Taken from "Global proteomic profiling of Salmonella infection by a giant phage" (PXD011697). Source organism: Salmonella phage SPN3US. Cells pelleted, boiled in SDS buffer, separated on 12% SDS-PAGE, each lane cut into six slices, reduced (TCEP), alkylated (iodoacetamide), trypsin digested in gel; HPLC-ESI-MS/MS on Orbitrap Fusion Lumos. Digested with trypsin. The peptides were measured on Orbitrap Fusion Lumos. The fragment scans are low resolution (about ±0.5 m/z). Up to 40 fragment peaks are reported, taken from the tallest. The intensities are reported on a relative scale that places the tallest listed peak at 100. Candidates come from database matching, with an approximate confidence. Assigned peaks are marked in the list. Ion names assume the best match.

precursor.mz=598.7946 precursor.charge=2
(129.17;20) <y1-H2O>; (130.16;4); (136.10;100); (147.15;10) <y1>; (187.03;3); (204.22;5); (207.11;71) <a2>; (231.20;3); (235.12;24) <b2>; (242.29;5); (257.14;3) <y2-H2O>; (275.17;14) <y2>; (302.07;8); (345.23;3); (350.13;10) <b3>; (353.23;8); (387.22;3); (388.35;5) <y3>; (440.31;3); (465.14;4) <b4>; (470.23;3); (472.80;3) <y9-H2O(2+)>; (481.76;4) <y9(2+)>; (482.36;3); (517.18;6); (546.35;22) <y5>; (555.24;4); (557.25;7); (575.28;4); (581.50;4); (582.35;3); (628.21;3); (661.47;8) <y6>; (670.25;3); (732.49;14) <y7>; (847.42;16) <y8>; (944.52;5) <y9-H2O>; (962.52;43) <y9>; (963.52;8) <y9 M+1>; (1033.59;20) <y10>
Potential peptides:
  YADDAN(+0.98)GTIKK: 0.99
Molecular formula: C51H81N13O20; Explained intensity: 62%; Neutral mass: 1195.575 Da; Residues the ladder does not order: G7-T8